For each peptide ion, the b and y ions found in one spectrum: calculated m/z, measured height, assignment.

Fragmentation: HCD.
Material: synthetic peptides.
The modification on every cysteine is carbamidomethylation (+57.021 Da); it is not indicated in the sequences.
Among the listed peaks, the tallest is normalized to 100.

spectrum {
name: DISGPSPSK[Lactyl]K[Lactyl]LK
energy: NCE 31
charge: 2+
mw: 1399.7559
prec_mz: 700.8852
1) 147.113/44 <y1>
2) 229.118/31 <b2>
3) 260.197/49 <y2>
4) 316.150/10 <b3>
5) 373.172/7 <b4>
6) 422.761/18 <y6++>
7) 460.313/36 <y3>
8) 514.803/44 <y8++>
9) 543.314/2 <y9++>
10) 557.257/7 <b6>
11) 660.429/2 <y4>
12) 741.341/1 <b8>
13) 747.461/4 <y5>
14) 844.514/100 <y6>
15) 931.546/26 <y7>
16) 1028.599/33 <y8>
17) 1085.620/19 <y9>
18) 1172.652/21 <y10>
19) 1254.658/3 <b11>
}

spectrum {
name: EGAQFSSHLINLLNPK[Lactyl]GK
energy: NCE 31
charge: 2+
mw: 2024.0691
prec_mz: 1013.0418
1) 147.113/36 <y1>
2) 187.071/9 <b2>
3) 204.134/17 <y2>
4) 258.108/5 <b3>
5) 386.167/9 <b4>
6) 404.250/3 <y3>
7) 501.303/100 <y4>
8) 533.235/4 <b5>
9) 615.346/49 <y5>
10) 705.872/1 <b13++>
11) 707.299/3 <b7>
12) 728.430/38 <y6>
13) 762.894/1 <b14++>
14) 811.420/2 <b15++>
15) 820.462/4 <y14++>
16) 841.514/5 <y7>
17) 844.358/13 <b8>
18) 884.491/1 <y15++>
19) 911.478/4 <b16++>
20) 920.010/2 <y16++>
21) 955.557/25 <y8>
22) 957.442/21 <b9>
23) 1068.641/14 <y9>
24) 1070.526/11 <b10>
25) 1181.725/4 <y10>
26) 1184.569/12 <b11>
27) 1297.654/15 <b12>
28) 1318.784/5 <y11>
29) 1405.816/5 <y12>
30) 1410.738/26 <b13>
31) 1492.848/3 <y13>
32) 1524.781/16 <b14>
33) 1639.917/6 <y14>
34) 1878.971/2 <b17>
}

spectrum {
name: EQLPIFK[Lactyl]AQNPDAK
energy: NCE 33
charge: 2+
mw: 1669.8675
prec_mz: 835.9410
1) 147.113/22 <y1>
2) 218.150/19 <y2>
3) 258.108/100 <b2>
4) 333.177/7 <y3>
5) 371.193/22 <b3>
6) 372.188/4 <y7++>
7) 430.230/48 <y4>
8) 468.245/4 <b4>
9) 544.273/29 <y5>
10) 545.780/7 <y9++>
11) 650.848/17 <y11++>
12) 672.331/16 <y6>
13) 707.390/5 <y12++>
14) 743.368/47 <y7>
15) 943.484/30 <y8>
16) 1090.553/54 <y9>
17) 1203.637/17 <y10>
18) 1300.690/91 <y11>
19) 1413.774/9 <y12>
}

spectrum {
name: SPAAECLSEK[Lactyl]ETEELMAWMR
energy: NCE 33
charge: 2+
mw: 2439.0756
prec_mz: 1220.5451
1) 175.119/60 <y1>
2) 185.092/32 <b2>
3) 256.129/78 <b3>
4) 306.159/20 <y2>
5) 327.166/52 <b4>
6) 456.209/45 <b5>
7) 492.239/37 <y3>
8) 563.276/41 <y4>
9) 694.316/43 <y5>
10) 807.400/32 <y6>
11) 936.443/29 <y7>
12) 1065.486/25 <y8>
13) 1166.533/64 <y9>
14) 1295.576/66 <y10>
15) 1495.692/75 <y11>
16) 1624.734/50 <y12>
17) 1711.767/100 <y13>
18) 1824.851/25 <y14>
}

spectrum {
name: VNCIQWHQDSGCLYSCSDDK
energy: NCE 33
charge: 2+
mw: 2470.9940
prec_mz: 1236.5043
1) 147.113/30 <y1>
2) 214.119/39 <b2>
3) 262.140/36 <y2>
4) 374.149/100 <b3>
5) 464.199/40 <y4>
6) 487.233/18 <b4>
7) 615.292/24 <b5>
8) 624.229/44 <y5>
9) 711.261/99 <y6>
10) 874.325/28 <y7>
11) 938.430/27 <b7>
12) 1291.493/37 <y11>
13) 1534.578/23 <y13>
}

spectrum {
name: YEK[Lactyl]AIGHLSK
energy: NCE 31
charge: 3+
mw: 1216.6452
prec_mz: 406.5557
1) 147.113/100 <y1>
2) 234.145/51 <y2>
3) 242.648/23 <y4++>
4) 271.158/28 <y5++>
5) 293.113/32 <b2>
6) 327.700/10 <y6++>
7) 347.229/46 <y3>
8) 363.219/27 <y7++>
9) 436.219/4 <b7++>
10) 463.277/53 <y8++>
11) 484.288/16 <y4>
12) 493.229/25 <b3>
13) 527.798/11 <y9++>
14) 541.309/90 <y5>
15) 564.266/13 <b4>
16) 654.393/58 <y6>
17) 677.350/1 <b5>
18) 725.430/61 <y7>
19) 871.431/1 <b7>
20) 925.547/1 <y8>
}

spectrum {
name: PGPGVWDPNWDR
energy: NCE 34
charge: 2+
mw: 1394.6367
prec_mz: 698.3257
1) 155.081/20 <b2>
2) 175.119/14 <y1>
3) 252.134/1 <b3>
4) 290.146/2 <y2>
5) 309.156/13 <b4>
6) 408.224/9 <b5>
7) 476.225/1 <y3>
8) 544.251/1 <y8++>
9) 590.268/1 <y4>
10) 594.303/2 <b6>
11) 621.289/7 <y10++>
12) 649.799/2 <y11++>
13) 687.321/100 <y5>
14) 709.330/7 <b7>
15) 802.348/13 <y6>
16) 920.426/1 <b9>
17) 988.427/36 <y7>
18) 1087.496/7 <y8>
19) 1144.517/13 <y9>
20) 1221.532/1 <b11>
21) 1241.570/5 <y10>
22) 1298.591/9 <y11>
}

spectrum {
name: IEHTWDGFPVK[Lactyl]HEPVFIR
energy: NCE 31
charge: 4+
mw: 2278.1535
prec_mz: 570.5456
1) 144.605/1 <y2++>
2) 175.119/48 <y1>
3) 243.134/7 <b2>
4) 288.203/16 <y2>
5) 316.200/13 <y5++>
6) 380.193/18 <b3>
7) 391.677/3 <b6++>
8) 420.188/5 <b7++>
9) 431.915/28 <y10+++>
10) 435.271/16 <y3>
11) 449.251/6 <y7++>
12) 481.241/9 <b4>
13) 493.722/2 <b8++>
14) 507.249/2 <b12+++>
15) 542.248/4 <b9++>
16) 549.309/35 <y8++>
17) 582.614/1 <b14+++>
18) 598.843/5 <y9++>
19) 631.393/50 <y5>
20) 647.369/100 <y10++>
21) 667.320/5 <b5>
22) 691.841/2 <b11++>
23) 702.355/1 <b17+++>
24) 720.904/4 <y11++>
25) 749.414/3 <y12++>
26) 760.435/15 <y6>
27) 782.347/9 <b6>
28) 824.891/2 <b13++>
29) 839.368/25 <b7>
30) 897.494/37 <y7>
31) 950.491/1 <y15++>
32) 986.437/1 <b8>
33) 1097.610/8 <y8>
34) 1196.679/1 <y9>
}

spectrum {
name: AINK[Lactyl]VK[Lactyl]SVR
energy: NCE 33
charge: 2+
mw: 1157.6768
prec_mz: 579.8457
1) 175.119/23 <y1>
2) 185.128/21 <b2>
3) 274.187/6 <y2>
4) 299.171/9 <b3>
5) 361.219/38 <y3>
6) 430.764/4 <y6++>
7) 487.785/9 <y7++>
8) 499.287/13 <b4>
9) 561.336/59 <y4>
10) 660.404/78 <y5>
11) 860.520/35 <y6>
12) 974.563/100 <y7>
}

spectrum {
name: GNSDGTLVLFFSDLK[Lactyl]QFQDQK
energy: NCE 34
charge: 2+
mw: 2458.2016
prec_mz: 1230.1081
1) 147.113/12 <y1>
2) 172.072/20 <b2>
3) 259.104/21 <b3>
4) 275.171/46 <y2>
5) 390.198/42 <y3>
6) 518.257/39 <y4>
7) 645.284/11 <b7>
8) 665.325/100 <y5>
9) 744.352/12 <b8>
10) 793.384/65 <y6>
11) 993.500/34 <y7>
12) 1106.584/35 <y8>
13) 1221.611/26 <y9>
14) 1308.643/60 <y10>
15) 1455.711/35 <y11>
16) 1602.780/31 <y12>
17) 1715.864/49 <y13>
18) 1814.932/15 <y14>
}

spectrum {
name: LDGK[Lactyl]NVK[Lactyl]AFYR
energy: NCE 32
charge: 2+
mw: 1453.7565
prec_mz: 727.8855
1) 175.119/100 <y1>
2) 229.118/30 <b2>
3) 286.140/14 <b3>
4) 338.182/20 <y2>
5) 450.245/26 <b7++>
6) 485.251/17 <y3>
7) 485.261/17 <y7++>
8) 485.764/5 <b8++>
9) 556.288/26 <y4>
10) 585.319/4 <y8++>
11) 600.299/6 <b5>
12) 699.367/5 <b6>
13) 756.404/28 <y5>
14) 855.472/22 <y6>
15) 969.515/25 <y7>
16) 970.520/20 <b8>
17) 1169.631/2 <y8>
18) 1226.653/8 <y9>
}

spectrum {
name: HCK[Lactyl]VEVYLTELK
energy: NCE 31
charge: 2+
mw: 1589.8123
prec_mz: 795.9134
1) 147.113/100 <y1>
2) 260.197/76 <y2>
3) 389.239/15 <y3>
4) 490.287/15 <y4>
5) 498.213/16 <b3>
6) 597.281/13 <b4>
7) 603.371/4 <y5>
8) 722.861/2 <b11++>
9) 825.392/20 <b6>
10) 865.503/22 <y7>
11) 988.456/13 <b7>
12) 994.546/7 <y8>
13) 1093.614/28 <y9>
14) 1202.587/6 <b9>
15) 1293.730/58 <y10>
}

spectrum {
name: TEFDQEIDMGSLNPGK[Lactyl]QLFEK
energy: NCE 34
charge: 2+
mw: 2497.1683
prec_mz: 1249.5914
1) 147.113/11 <y1>
2) 231.098/50 <b2>
3) 276.155/10 <y2>
4) 378.166/7 <b3>
5) 423.224/18 <y3>
6) 493.193/9 <b4>
7) 536.308/22 <y4>
8) 621.251/9 <b5>
9) 664.366/13 <y5>
10) 750.294/18 <b6>
11) 864.483/7 <y6>
12) 921.504/7 <y7>
13) 978.405/4 <b8>
14) 1018.557/100 <y8>
15) 1132.600/19 <y9>
16) 1166.467/4 <b10>
17) 1389.737/13 <y12>
18) 1520.778/4 <y13>
19) 1635.805/10 <y14>
}

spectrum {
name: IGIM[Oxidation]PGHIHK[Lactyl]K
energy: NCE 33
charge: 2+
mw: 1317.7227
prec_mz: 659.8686
1) 147.113/10 <y1>
2) 171.113/18 <b2>
3) 284.197/34 <b3>
4) 347.229/23 <y2>
5) 431.232/20 <b4>
6) 484.288/23 <y3>
7) 518.274/16 <y8++>
8) 888.505/100 <y7>
9) 1035.540/17 <y8>
}